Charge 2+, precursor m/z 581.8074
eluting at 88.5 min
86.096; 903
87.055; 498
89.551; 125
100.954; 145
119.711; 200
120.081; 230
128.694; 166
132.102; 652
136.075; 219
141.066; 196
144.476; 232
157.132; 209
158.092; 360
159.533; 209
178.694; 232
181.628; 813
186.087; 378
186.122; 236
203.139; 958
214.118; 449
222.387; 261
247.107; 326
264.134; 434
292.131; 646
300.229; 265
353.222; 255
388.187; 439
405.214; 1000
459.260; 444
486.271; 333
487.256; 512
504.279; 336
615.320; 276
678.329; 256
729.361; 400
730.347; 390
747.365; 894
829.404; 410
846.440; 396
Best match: QYLVENVNAL - almost certain
Mods: none
Error: -2.4 ppm
Backbone bonds with an ion: 7 of 9
Measured neutral mass: 1161.600 Da
Marked peaks:
| m/z | ion |
|---|---|
| 132.102 | y1 |
| 203.139 | y2 |
| 292.131 | b2 |
| 405.214 | b3 |
| 504.279 | b4 |
| 747.365 | b6 |
| 846.440 | b7 |
| 388.187 | b3-17 |
| 486.271 | b4-18 |
| 487.256 | b4-17 |
| 615.320 | b5-18 |
| 729.361 | b6-18 |
| 730.347 | b6-17 |
| 829.404 | b7-17 |
| 264.134 | a2 |
| 158.092 | internal-NA-28 |
| 186.087 | internal-NA |
| 186.122 | internal-NV-28 |
| 214.118 | internal-NV |
| 86.096 | Imm-L/I |
| 87.055 | Imm-N |
| 136.075 | Imm-Y |

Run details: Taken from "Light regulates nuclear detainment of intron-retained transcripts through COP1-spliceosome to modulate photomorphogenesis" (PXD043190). Species sampled: Arabidopsis thaliana. Recorded for this sample: genotype: DCS1 overexpression (YFP tag); treatment: immunoprecipitation bait DCS1 (YFP tag). The protein sample was treated with trypsin for digestion. Mass spectrometer: Orbitrap Fusion. Fragmentation method: HCD.